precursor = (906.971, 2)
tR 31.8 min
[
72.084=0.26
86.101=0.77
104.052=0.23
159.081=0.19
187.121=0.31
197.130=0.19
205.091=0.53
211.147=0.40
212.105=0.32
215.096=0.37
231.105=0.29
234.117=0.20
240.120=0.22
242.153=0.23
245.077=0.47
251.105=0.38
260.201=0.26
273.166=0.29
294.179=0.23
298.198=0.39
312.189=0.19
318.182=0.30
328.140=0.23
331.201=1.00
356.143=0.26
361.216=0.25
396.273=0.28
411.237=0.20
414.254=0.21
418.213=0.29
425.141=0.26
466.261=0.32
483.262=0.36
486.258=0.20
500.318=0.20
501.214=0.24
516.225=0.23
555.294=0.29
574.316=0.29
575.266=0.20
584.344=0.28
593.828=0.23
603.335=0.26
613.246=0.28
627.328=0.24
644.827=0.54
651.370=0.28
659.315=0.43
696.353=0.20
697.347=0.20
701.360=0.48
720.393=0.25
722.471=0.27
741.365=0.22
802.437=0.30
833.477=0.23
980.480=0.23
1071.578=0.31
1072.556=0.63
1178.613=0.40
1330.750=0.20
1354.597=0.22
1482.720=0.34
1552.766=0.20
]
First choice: FGLVDGDYIIFELPSK
Est. probability: 0.90
PTMs: none
Elemental formula: C87H129N17O25
Calculated mass: 1811.9346 Da
Explained intensity: 16%
Bonds covered: 6 of 15
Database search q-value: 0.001
Measured neutral mass: 1811.927 Da
Fragment matches: 205.091: b2, 318.182: b3, 331.201: y3, 555.294: y9++, 720.393: y6, 833.477: y7, 980.480: b9, 1482.720: b13

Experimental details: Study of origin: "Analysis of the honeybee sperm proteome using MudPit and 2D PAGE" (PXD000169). The biological material was derived from Apis mellifera. Proteins were proteolysed with trypsin.